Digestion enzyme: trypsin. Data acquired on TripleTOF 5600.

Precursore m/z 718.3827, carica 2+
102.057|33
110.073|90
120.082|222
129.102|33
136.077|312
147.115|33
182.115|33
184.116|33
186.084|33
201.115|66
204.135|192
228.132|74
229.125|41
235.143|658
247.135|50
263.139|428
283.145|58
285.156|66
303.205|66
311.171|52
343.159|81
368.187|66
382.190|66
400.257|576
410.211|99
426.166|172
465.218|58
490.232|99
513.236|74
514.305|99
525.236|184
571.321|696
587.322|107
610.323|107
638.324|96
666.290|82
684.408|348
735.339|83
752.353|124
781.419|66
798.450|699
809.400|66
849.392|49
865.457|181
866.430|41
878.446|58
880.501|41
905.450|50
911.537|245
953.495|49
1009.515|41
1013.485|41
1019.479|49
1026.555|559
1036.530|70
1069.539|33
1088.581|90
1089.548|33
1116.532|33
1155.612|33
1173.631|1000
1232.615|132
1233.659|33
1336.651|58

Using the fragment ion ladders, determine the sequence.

Precursor m/z 718.3827, charge 2+, neutral mass 1434.751 Da.

Starting from water plus a proton (19.018), the y series reads from the C-terminus:
y1 147.115: +128.097 = K
y2 204.135: +57.020 = G
y3 303.205: +99.070 = V
y4 400.257: +97.052 = P
y5 514.305: +114.048 = N
y6 571.321: +57.016 = G
y7 684.408: +113.087 = L/I
y8 798.450: +114.042 = N
y9 911.537: +113.087 = L/I
y10 1026.555: +115.018 = D
y11 1173.631: +147.076 = F
Delta mass, final y ion to intact peptide (MH+): 262.13 = a gap consistent with V + Y

In the b series, reading runs from the N-terminus and begins at a proton (1.007):
b2 263.139: +262.132 = a gap consistent with V + Y
b3 410.211: +147.072 = F
b4 525.236: +115.025 = D
b5 638.324: +113.088 = L/I
b6 752.353: +114.029 = N
b 1232.615: +480.262 = a stretch that the mass alone does not identify
Between the last b ion and the whole peptide (MH+ - H2O): 185.13 = a gap consistent with G + K

Sequence with mass gaps: <gap 262.132>FDLNLGNPVGK. I and L are not distinguished.

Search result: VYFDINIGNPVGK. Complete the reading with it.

262.132: VY, 262.132 by calculation
Calculated mass 1434.751 Da; observed 1434.751 Da.

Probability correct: 0.99
Peak assignments:
imm. F 120.082
y1-H2O 129.102
imm. Y 136.077
y1 147.115
y2 204.135
a2 235.143
b2 263.139
int. NIG 285.156
y3 303.205
int. NPV 311.171
y4 400.257
b3 410.211
int. YFD 426.166
int. FDIN 490.232
y5 514.305
b4 525.236
y6 571.321
y11++ 587.322
a5 610.323
b5 638.324
y7 684.408
b6-NH3 735.339
b6 752.353
y8-NH3 781.419
y8 798.450
b7 865.457
b8-NH3 905.450
y9 911.537
y10-NH3 1009.515
b9-NH3 1019.479
y10 1026.555
b9 1036.530
b10-NH3 1116.532
y11-H2O 1155.612
y11 1173.631
b11 1232.615